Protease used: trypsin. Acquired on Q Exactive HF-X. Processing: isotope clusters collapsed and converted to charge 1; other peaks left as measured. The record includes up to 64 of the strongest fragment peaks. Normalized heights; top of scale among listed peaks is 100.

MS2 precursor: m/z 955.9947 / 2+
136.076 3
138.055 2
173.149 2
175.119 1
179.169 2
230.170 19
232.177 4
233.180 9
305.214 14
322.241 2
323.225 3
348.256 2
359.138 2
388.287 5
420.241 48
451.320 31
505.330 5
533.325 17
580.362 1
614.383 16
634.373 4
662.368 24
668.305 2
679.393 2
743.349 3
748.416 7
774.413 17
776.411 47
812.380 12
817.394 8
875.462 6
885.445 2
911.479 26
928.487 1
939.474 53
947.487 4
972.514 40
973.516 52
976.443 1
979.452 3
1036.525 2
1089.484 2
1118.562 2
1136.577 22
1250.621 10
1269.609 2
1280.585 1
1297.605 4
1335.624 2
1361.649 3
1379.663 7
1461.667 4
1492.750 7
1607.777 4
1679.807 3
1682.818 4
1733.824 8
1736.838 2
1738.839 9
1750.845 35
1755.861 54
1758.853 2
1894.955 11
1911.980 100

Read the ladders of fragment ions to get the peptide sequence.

Precursor neutral mass is 1909.975 Da (m/z 955.9947, charge state 2+).

The y ladder begins at 19.018 (water plus a proton) and is read from the C-terminus:
y1 451.320: +432.302 = K(+304.21)
y2 614.383: +163.063 = Y
y3 774.413: +160.030 = C(+57.02)
y4 875.462: +101.049 = T
y5 972.514: +97.052 = P
From the last y ion up to MH+: 938.47 = a stretch of undetermined residues

b ladder, starting at 1.007 for a proton, read from the N-terminus:
b1 420.241: +419.234 = D with the terminal +304.21
b2 533.325: +113.084 = L/I
b3 662.368: +129.043 = E
b4 776.411: +114.043 = N
b5 939.474: +163.063 = Y
b6 1036.525: +97.051 = P
b8 1297.605: +261.080 = a mass that would fit C(+57.02) + T, or M(+15.99) + N
The gap from the last b ion to the whole peptide (MH+, less water) is 595.37, which corresponds to a mass that would fit K(+304.21) + Y

The peptide (tmtpro)-DIENYPTC(cam)YK(tmtpro) is the match, with a theoretical mass of 1909.974 Da. The masses do not tell L from I, so that choice is not read from the ladders.

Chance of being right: 0.99
Matched peaks:
136.076: imm(Y)
305.214: intact tag
359.138: int. PTC(cam)
420.241: b1
451.320: y1
505.330: a2
533.325: b2
614.383: y2
634.373: a3
662.368: b3
748.416: a4
774.413: y3
776.411: b4
875.462: y4
911.479: a5
939.474: b5
947.487: parent-NH3 2+
972.514: y5
1036.525: b6
1269.609: a8
1280.585: b8-NH3
1297.605: b8